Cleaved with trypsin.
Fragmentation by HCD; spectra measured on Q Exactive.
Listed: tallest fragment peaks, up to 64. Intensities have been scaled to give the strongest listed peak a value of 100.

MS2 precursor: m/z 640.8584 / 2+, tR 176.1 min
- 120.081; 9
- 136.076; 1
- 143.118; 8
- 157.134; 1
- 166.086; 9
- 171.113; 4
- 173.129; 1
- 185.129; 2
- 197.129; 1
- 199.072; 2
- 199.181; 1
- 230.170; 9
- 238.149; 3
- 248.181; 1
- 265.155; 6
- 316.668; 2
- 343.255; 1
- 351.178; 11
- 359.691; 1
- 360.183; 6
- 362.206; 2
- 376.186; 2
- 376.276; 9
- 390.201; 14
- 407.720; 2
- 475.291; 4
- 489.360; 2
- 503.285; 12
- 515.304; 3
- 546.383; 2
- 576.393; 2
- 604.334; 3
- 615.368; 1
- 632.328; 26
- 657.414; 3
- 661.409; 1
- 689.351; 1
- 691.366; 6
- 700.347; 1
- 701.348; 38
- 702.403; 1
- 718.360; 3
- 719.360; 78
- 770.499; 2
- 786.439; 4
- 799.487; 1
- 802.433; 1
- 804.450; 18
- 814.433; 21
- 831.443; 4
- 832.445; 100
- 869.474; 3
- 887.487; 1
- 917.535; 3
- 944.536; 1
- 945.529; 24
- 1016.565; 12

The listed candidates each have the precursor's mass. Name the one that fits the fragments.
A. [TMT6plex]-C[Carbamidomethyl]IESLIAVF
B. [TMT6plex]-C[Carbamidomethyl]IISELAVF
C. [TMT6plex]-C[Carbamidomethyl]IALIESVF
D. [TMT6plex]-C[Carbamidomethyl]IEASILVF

Selected: A, [TMT6plex]-C[Carbamidomethyl]IESLIAVF. The matched b and y ions number 9 for A, 7 for B, 5 for C and 6 for D.

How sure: 0.99
Annotated peaks: 166.09 is y(1), 265.16 is y(2), 390.20 is b(1), 503.29 is b(2), 632.33 is b(3), 719.36 is b(4), 832.45 is b(5), 945.53 is b(6), 1016.57 is b(7), 701.35 is b(4)-18, 814.43 is b(5)-18, 362.21 is a(1), 475.29 is a(2), 604.33 is a(3), 691.37 is a(4), 804.45 is a(5), 917.54 is a(6), 143.12 is int. AV-28, 157.13 is int. IA-28, 171.11 is int. AV, 185.13 is int. IA, 120.08 is F immonium, 230.17 is tag ion